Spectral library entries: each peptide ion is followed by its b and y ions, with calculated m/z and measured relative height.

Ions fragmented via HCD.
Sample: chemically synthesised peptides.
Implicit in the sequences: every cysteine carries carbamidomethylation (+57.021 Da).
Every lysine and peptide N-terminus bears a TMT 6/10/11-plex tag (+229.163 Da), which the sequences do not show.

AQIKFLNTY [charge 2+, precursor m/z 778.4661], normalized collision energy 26
283.13 -- 4 "y2"
301.21 -- 18 "b1"
397.17 -- 2 "y3"
429.27 -- 13 "b2"
450.31 -- 21 "b4^2"
523.84 -- 28 "b5^2"
542.35 -- 14 "b3"
580.38 -- 61 "b6^2"
637.41 -- 90 "b7^2"
657.32 -- 5 "y5"
687.93 -- 100 "b8^2"
899.61 -- 9 "b4"
1014.58 -- 22 "y6"
1046.68 -- 6 "b5"
1127.67 -- 11 "y7"
1159.76 -- 8 "b6"
1255.72 -- 16 "y8"

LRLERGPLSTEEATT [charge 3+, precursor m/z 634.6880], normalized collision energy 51
120.07 -- 100 "y1"
221.11 -- 29 "y2"
250.18 -- 12 "b2^2"
343.25 -- 29 "b1"
371.24 -- 11 "b4^2"
449.30 -- 9 "b5^2"
477.81 -- 4 "b6^2"
499.36 -- 15 "b2"
526.33 -- 8 "b7^2"
582.87 -- 9 "b8^2"
626.39 -- 10 "b9^2"
676.91 -- 9 "b10^2"
805.96 -- 4 "b12^2"

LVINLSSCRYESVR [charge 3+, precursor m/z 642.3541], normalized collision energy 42
175.12 -- 93 "y1"
274.19 -- 9 "y2"
343.25 -- 73 "b1"
361.22 -- 33 "y3"
405.22 -- 2 "y6^2"
442.32 -- 100 "b2"
485.23 -- 2 "y7^2"
490.26 -- 10 "y4"
528.75 -- 1 "y8^2"
555.41 -- 46 "b3"
572.26 -- 3 "y9^2"
628.81 -- 4 "y10^2"
636.87 -- 4 "b9^2"
653.33 -- 22 "y5"
669.45 -- 56 "b4"
685.83 -- 3 "y11^2"
742.37 -- 6 "y12^2"
782.53 -- 7 "b5"
782.92 -- 6 "b11^2"
791.90 -- 8 "y13^2"
826.44 -- 5 "b12^2"
875.97 -- 4 "b13^2"

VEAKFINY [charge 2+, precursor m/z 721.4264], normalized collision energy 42
182.08 -- 4 "y1"
296.12 -- 7 "y2"
329.24 -- 62 "b1"
443.79 -- 54 "b4^2"
458.28 -- 100 "b2"
517.33 -- 64 "b5^2"
529.32 -- 61 "b3"
573.87 -- 21 "b6^2"
630.89 -- 27 "b7^2"
886.58 -- 10 "b4"
913.53 -- 15 "y5"
984.57 -- 15 "y6"
1033.64 -- 10 "b5"
1113.61 -- 22 "y7"